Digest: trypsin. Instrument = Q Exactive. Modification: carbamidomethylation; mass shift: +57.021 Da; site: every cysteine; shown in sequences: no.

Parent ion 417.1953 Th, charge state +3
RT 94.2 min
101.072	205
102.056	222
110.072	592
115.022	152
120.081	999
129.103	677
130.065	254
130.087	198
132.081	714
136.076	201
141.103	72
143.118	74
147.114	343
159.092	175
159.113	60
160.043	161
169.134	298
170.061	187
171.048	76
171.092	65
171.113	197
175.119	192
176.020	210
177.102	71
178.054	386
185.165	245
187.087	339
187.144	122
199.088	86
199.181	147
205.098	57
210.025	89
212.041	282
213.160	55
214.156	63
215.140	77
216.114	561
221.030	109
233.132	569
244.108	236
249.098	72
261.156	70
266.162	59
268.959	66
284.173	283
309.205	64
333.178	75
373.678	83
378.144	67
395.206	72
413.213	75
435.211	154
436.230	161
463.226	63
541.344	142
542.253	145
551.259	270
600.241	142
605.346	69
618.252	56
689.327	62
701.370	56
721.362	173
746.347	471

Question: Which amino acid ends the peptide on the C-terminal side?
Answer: Residue: lysine (K).

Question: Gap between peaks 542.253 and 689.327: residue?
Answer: Gap: 147.074 | Match: phenylalanine (F) | Residue mass: 147.068

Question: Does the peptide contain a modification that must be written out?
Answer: Yes, modified as follows: oxidation on M3.

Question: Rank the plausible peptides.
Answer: GWM[Oxidation]IGFEEHK 99%

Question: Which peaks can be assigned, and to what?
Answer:
ion	m/z
imm. E	102.06
imm. H	110.07
imm. F	120.08
y1-H2O	129.10
y1-NH3	130.09
y1	147.11
imm. W	159.09
a2	216.11
b2	244.11
y2-H2O	266.16
y2	284.17
y6++	373.68
y3-H2O	395.21
y3	413.21
y4	542.25
y5	689.33
y6	746.35

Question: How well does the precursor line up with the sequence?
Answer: The error is +3.5 ppm, given a calculated m/z of 417.1939.

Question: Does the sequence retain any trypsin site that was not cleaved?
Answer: None were missed.